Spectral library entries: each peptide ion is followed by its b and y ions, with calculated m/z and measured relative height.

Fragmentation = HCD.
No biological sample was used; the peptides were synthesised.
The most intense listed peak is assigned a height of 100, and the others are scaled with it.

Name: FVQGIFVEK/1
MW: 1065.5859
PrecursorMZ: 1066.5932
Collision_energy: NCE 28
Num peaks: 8
247.144 11 b2
432.224 66 b4
522.292 100 y4
545.308 57 b5
692.377 71 b6
692.398 71 y6
791.445 25 b7
820.456 32 y7

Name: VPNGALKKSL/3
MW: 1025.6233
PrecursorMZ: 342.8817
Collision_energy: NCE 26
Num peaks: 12
132.102 4 y1
197.128 1 b2
219.134 9 y2
347.229 9 y3
358.737 6 y7(2+)
415.758 17 y8(2+)
464.285 100 y9(2+)
475.324 8 y4
588.408 8 y5
659.445 3 y6
716.466 20 y7
830.509 22 y8

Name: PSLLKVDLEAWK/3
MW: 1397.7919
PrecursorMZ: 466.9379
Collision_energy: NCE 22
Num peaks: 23
147.113 10 y1
185.092 14 b2
298.176 5 b3
319.715 9 b6(2+)
333.192 3 y2
377.229 16 b7(2+)
404.229 6 y3
411.260 7 b4
430.729 9 y7(2+)
433.771 3 b8(2+)
494.777 8 y8(2+)
498.292 6 b9(2+)
533.272 7 y4
533.811 4 b10(2+)
539.355 6 b5
551.319 15 y9(2+)
607.861 40 y10(2+)
626.850 2 b11(2+)
646.356 11 y5
651.377 100 y11(2+)
761.383 13 y6
860.451 6 y7
1066.614 4 b10

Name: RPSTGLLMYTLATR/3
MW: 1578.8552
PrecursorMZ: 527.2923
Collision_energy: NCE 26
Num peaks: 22
175.119 6 y1
230.648 1 y4(2+)
276.167 8 y2
281.171 6 y5(2+)
306.677 6 b6(2+)
347.204 30 y3
362.703 9 y6(2+)
363.219 11 b7(2+)
428.223 2 y7(2+)
428.739 10 b8(2+)
460.288 36 y4
499.262 11 b5
510.271 6 b9(2+)
560.795 7 b10(2+)
561.336 67 y5
612.346 61 b6
724.399 72 y6
725.430 100 b7
855.439 31 y7
856.471 61 b8
968.523 2 y8
1019.534 8 b9

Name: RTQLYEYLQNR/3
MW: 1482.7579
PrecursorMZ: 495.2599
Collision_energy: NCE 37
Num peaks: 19
175.119 20 y1
193.611 3 b3(2+)
209.114 1 y3(2+)
258.156 7 b2
265.656 2 y4(2+)
289.162 16 y2
331.685 1 b5(2+)
347.188 1 y5(2+)
386.215 68 b3
417.220 67 y3
499.299 100 b4
530.305 62 y4
662.362 31 b5
693.368 59 y5
791.405 51 b6
822.410 34 y6
954.468 9 b7
985.474 6 y7
1067.552 1 b8

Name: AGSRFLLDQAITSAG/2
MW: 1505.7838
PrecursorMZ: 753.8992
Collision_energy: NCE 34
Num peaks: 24
129.066 2 b2
147.076 19 y2
216.098 3 b3
234.108 13 y3
335.156 12 y4
372.199 8 b4
373.221 5 b7(2+)
430.735 17 b8(2+)
448.240 1 y5
494.764 42 b9(2+)
519.267 5 b5
530.283 38 b10(2+)
586.825 1 b11(2+)
632.352 20 b6
637.349 8 b12(2+)
680.865 1 b13(2+)
745.436 31 b7
860.462 65 b8
875.447 4 y9
988.521 35 b9
988.531 35 y10
1059.558 100 b10
1172.642 24 b11
1273.690 4 b12

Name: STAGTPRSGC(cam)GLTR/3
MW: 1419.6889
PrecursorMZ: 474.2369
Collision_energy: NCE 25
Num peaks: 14
175.119 1 y1
189.087 12 b2
260.124 1 b3
276.167 1 y2
317.146 1 b4
418.193 1 b5
446.272 1 y4
453.732 1 y8(2+)
502.259 15 y9(2+)
552.783 4 y10(2+)
581.293 40 y11(2+)
616.812 100 y12(2+)
667.336 2 y13(2+)
750.356 1 y7

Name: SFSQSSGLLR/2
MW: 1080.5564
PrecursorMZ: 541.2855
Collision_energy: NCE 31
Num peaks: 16
175.119 6 y1
235.108 30 b2
288.203 4 y2
322.140 6 b3
380.719 2 y7(2+)
401.287 2 y3
424.235 2 y8(2+)
450.198 1 b4
458.309 11 y4
497.769 1 y9(2+)
537.230 1 b5
545.341 23 y5
632.373 67 y6
760.431 24 y7
847.463 100 y8
994.532 1 y9

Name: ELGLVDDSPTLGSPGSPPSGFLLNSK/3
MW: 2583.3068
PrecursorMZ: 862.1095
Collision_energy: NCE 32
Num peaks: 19
147.113 22 y1
234.145 17 y2
243.134 19 b2
300.155 38 b3
348.188 22 y3
413.239 14 b4
461.272 17 y4
481.769 9 y9(2+)
530.295 56 y10(2+)
574.356 12 y5
650.848 13 y13(2+)
721.424 7 y6
778.446 7 y7
865.478 15 y8
962.531 49 y9
1059.583 100 y10
1146.615 19 y11
1203.637 13 y12
1300.690 20 y13

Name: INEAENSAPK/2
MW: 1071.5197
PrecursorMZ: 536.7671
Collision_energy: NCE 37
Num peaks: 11
147.113 11 y1
228.134 36 b2
244.166 100 y2
315.203 18 y3
357.177 7 b3
402.235 15 y4
516.278 20 y5
645.320 28 y6
716.357 38 y7
845.400 32 y8
959.443 32 y9

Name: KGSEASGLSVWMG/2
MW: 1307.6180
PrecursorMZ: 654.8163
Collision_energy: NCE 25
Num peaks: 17
207.080 49 y2
393.159 27 y3
402.198 1 b4
409.206 2 b9(2+)
458.740 6 b10(2+)
473.235 3 b5
492.228 1 y4
551.780 46 b11(2+)
560.267 3 b6
579.260 4 y5
617.289 15 b7
617.300 15 b12(2+)
730.373 11 b8
749.365 1 y7
817.405 12 b9
916.473 100 b10
1102.553 66 b11

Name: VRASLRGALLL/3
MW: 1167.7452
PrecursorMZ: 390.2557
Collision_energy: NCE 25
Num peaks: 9
132.102 21 y1
245.186 2 y2
256.177 1 b2
342.219 1 b6(2+)
370.730 1 b7(2+)
406.248 5 b8(2+)
462.791 65 b9(2+)
519.333 100 b10(2+)
924.574 1 b9

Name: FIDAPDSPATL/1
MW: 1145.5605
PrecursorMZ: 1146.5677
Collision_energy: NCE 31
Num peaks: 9
233.150 16 y2
261.160 13 b2
376.187 51 b3
401.239 95 y4
447.224 23 b4
488.271 30 y5
700.351 100 y7
746.336 18 b7
771.388 21 y8